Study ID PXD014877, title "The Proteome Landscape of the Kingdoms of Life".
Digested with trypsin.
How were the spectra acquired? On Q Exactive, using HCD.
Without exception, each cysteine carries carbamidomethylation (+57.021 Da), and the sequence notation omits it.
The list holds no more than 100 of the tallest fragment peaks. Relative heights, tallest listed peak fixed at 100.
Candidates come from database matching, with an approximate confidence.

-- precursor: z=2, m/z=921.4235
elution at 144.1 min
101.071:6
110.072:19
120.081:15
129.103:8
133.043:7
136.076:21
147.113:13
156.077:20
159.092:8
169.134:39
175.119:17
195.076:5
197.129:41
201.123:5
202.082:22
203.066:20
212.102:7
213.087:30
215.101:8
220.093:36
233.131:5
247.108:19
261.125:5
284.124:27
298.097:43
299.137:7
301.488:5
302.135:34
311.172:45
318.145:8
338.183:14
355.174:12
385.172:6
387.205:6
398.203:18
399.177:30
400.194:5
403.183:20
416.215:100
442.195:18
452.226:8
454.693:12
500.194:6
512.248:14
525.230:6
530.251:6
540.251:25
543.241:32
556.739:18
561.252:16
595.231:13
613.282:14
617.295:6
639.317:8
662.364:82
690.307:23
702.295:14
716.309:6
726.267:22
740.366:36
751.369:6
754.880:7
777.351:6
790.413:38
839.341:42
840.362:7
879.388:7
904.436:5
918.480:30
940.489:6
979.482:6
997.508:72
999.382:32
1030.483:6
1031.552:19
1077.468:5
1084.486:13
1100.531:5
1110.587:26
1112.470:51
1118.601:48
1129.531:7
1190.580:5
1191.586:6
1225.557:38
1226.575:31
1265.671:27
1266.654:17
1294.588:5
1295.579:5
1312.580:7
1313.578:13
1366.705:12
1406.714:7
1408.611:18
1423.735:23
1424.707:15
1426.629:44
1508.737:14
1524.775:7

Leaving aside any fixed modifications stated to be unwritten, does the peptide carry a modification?
None to report.

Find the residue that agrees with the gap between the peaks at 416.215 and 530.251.
A gap of 114.036 fits asparagine (N), residue mass 114.043.

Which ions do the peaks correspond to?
{"y2+": 220.093, "y4+": 416.215, "y5+": 530.251, "y6+": 617.295, "b2+": 298.097, "b5+": 595.231, "b6+": 726.267, "b7+": 839.341, "b8+": 999.382, "b8++": 500.194, "b9+": 1112.470, "b9++": 556.739, "b10+": 1225.557, "b10++": 613.282, "b11+": 1312.580, "b12+": 1426.629, "y2-H2O+": 202.082, "y2-NH3+": 203.066, "y3-NH3+": 302.135, "y4-H2O+": 398.203, "y5-H2O+": 512.248, "b11-H2O+": 1294.588, "b12-H2O+": 1408.611, "internal SNP": 299.137, "internal NPV": 311.172, "internal ICI": 387.205, "internal PEAMIC": 702.295, "immonium H": 110.072, "immonium C(cam)": 133.043}

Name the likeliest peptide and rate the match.
1. HCPEAMICIISNPVNS | 0.99

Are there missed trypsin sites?
Count: 0.

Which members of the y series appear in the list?
y2, y4, y5 and y6.

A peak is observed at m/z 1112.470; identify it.
Peak m/z 1112.470 -> b9+: the first 9 residues (HCPEAMICI), charge 1+.